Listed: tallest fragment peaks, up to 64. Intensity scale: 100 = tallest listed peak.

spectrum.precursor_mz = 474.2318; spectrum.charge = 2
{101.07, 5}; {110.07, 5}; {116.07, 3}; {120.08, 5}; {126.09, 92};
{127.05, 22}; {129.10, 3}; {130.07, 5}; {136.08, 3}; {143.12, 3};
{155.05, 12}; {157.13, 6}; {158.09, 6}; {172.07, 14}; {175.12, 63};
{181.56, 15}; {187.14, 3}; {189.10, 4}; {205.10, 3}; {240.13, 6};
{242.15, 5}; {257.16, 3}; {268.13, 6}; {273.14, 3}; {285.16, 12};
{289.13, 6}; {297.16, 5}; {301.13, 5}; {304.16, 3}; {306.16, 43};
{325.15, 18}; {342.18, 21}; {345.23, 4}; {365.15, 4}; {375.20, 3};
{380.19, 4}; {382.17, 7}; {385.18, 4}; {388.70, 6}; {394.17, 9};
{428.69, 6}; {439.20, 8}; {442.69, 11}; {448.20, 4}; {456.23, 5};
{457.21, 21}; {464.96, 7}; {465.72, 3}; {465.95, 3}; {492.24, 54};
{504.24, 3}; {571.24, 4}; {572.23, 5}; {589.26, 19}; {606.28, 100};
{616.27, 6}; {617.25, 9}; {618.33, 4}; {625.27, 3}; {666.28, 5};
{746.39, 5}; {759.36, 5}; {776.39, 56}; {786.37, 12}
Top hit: GNK[Acetyl]NWMR
P(correct): 99%
Next best: none
Modifications: acetylation on K3
Theoretical neutral mass: 946.4443 Da
Precursor error: +5.0 ppm
Source protein: Glutamate synthase [NADH] (GLT1, Q12680)
Species: Saccharomyces cerevisiae
Neutral mass: 946.449 Da
Peak annotations: 126.09 imm K(ac)-NH3; 143.12 imm K(ac); 155.05 b2-NH3; 158.09 y1-NH3; 172.07 b2; 175.12 y1; 257.16 int NK[Acetyl]-CO; 273.14 int NW-CO; 285.16 int NK[Acetyl]; 289.13 y2-NH3; 301.13 int NW; 306.16 y2; 325.15 b3-NH3; 342.18 b3; 380.19 y5-NH3++; 388.70 y5++; 439.20 b4-NH3; 465.72 prec-NH3++; 492.24 y3; 589.26 y4-NH3; 606.28 y4; 625.27 b5-NH3; 759.36 y5-NH3; 776.39 y5

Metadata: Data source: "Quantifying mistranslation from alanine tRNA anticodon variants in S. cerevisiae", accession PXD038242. Organism of origin: Saccharomyces cerevisiae. The sample: material: cells; medium: medium lacking leucine and uracil. Digestion of the proteins employed trypsin. The mass spectrometer used was Orbitrap Eclipse, with HCD as the fragmentation method.